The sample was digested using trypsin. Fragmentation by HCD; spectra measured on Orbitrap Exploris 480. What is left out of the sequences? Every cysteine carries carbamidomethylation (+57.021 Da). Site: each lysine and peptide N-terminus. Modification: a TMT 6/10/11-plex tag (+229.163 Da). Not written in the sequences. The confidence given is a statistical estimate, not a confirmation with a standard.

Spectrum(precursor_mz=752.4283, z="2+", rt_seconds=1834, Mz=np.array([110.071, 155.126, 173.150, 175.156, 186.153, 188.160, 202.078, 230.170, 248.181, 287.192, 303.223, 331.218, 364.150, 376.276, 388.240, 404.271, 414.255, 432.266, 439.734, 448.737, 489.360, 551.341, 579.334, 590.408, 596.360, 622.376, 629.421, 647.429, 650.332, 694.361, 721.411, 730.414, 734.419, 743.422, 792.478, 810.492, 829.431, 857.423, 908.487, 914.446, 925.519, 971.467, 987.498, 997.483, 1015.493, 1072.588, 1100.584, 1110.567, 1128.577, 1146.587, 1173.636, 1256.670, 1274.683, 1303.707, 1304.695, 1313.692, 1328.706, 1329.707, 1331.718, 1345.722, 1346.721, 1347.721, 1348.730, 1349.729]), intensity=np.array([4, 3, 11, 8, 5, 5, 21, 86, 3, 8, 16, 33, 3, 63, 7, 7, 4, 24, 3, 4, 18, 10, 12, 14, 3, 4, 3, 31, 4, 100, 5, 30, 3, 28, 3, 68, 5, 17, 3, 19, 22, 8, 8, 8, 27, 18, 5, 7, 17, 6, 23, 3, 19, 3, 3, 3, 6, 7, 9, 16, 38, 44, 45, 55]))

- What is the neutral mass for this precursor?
  It comes to 1502.842 Da, via (m/z − 1.00728) × 2.

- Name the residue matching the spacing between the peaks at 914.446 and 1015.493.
  It works out to 101.047, which fits threonine (T) (residue mass 101.048).

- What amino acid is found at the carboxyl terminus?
  Residue: lysine (K).

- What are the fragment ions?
  230.170 tag ion
303.223 a1
331.218 b1
364.150 int. TFD
376.276 y1
404.271 a2
414.255 b2-H2O
432.266 b2
489.360 y2
551.341 a3
579.334 b3
590.408 y3
629.421 y4-H2O
647.429 y4
694.361 b4
743.422 parent-H2O^2
792.478 y5-H2O
810.492 y5
829.431 a5
857.423 b5
908.487 y6-NH3
914.446 b6
925.519 y6
987.498 a7
997.483 b7-H2O
1015.493 b7
1072.588 y7
1100.584 a8
1110.567 b8-H2O
1128.577 b8
1173.636 y8

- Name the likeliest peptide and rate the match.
  1. TTFDYGTIK - very strong

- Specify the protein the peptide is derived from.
  DUF1573 domain-containing protein (EG352_10545, A0A1Z3W436, Chryseobacterium indologenes), residues 27 to 35; it is shared, with other genes numbering 1.